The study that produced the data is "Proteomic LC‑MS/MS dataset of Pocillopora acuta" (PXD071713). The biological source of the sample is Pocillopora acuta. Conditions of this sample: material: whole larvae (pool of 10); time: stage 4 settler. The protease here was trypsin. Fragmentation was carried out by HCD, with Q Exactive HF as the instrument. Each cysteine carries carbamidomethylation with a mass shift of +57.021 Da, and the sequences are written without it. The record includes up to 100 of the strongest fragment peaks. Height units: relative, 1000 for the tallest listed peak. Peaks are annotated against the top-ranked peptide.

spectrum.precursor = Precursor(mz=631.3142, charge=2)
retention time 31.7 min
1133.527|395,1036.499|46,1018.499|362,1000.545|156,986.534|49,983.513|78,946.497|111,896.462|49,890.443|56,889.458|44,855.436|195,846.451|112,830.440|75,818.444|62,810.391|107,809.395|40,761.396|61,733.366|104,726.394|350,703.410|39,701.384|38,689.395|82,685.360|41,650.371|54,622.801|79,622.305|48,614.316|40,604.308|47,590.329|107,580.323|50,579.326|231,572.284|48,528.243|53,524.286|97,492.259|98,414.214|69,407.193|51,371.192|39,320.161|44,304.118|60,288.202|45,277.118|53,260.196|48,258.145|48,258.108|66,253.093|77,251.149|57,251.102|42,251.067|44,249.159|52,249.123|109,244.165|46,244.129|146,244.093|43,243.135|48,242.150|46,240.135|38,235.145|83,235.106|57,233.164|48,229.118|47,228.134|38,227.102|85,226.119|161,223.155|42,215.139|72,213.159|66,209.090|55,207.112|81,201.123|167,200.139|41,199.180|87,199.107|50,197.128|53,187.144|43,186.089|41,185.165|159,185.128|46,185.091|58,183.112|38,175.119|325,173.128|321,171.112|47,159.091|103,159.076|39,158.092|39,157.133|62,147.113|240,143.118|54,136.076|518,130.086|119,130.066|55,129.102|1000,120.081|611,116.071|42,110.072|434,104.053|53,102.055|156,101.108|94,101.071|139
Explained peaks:
y_1+: 175.119
y_2+: 288.202
y_5+: 579.326
y_6+: 726.394
y_7+: 855.436
y_8+: 1018.499
y_9+: 1133.527
b_2+: 244.129
b_3+: 407.193
y_1-NH3+: 158.092
b_2-H2O+: 226.119
b_2-NH3+: 227.102
a_1+: 101.108
precursor-H2O++: 622.305
precursor-NH3++: 622.801
immonium E: 102.055
immonium F: 120.081
immonium Y: 136.076
Interpretation: KDYEFGSFLR 99%
Calculated mass: 1260.6139 Da
Explained intensity: 36%
Neutral mass: 1260.614 Da
Stretches of unproven order: G6-F8